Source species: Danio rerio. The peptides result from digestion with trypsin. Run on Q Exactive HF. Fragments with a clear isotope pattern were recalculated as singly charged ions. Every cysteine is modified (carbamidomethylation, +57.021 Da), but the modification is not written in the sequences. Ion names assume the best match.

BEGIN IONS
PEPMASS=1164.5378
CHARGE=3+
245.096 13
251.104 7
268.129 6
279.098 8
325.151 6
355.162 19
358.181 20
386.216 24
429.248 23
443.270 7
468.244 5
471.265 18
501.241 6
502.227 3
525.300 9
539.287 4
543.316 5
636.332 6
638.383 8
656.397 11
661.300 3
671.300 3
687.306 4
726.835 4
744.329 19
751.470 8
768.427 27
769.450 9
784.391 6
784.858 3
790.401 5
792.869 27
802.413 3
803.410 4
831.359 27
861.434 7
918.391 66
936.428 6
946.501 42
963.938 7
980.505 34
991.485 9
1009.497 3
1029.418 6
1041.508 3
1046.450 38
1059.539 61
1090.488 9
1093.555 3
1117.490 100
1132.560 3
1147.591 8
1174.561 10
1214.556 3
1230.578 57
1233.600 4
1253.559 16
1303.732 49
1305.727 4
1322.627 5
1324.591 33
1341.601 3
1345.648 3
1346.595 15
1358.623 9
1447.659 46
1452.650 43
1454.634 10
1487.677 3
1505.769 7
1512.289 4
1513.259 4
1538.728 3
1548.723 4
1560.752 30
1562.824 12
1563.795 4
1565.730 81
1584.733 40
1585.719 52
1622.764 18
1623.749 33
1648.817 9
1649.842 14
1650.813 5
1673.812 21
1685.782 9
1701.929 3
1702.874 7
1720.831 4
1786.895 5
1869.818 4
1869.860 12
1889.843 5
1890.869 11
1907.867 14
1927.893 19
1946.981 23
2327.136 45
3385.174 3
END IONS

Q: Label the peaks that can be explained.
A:
251.104 a2
279.098 b2
355.162 internal PEQ
386.216 y4
468.244 internal PEQI
501.241 y5
539.287 internal PEQIA
671.300 y14-NH3^2
687.306 y7
726.835 b12^2
744.329 y8
792.869 y16^2
831.359 y9
918.391 y10
963.938 y20^2
1029.418 y11-NH3
1046.450 y11
1090.488 b9
1117.490 y12
1230.578 y13
1253.559 b10
1322.627 b24-NH3^2
1324.591 b11
1341.601 y14-NH3
1358.623 y14
1452.650 b12
1487.677 y15
1548.723 b13-NH3
1565.730 b13
1584.733 y16
1622.764 b14
1685.782 y17
1869.860 y19
1890.869 b17-NH3
1907.867 b17

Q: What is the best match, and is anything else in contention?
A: DYLGDFIEHYAQLGPSTPEQIAQSSGGEDGGPR 0.98

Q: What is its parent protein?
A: Purine-rich element-binding protein Ba (purba, A0A0R4IS70), residues 99 to 131.

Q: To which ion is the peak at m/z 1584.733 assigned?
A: The ion observed at m/z 1584.733 is y16. It represents the last 16 residues (PEQIAQSSGGEDGGPR), charge 1+.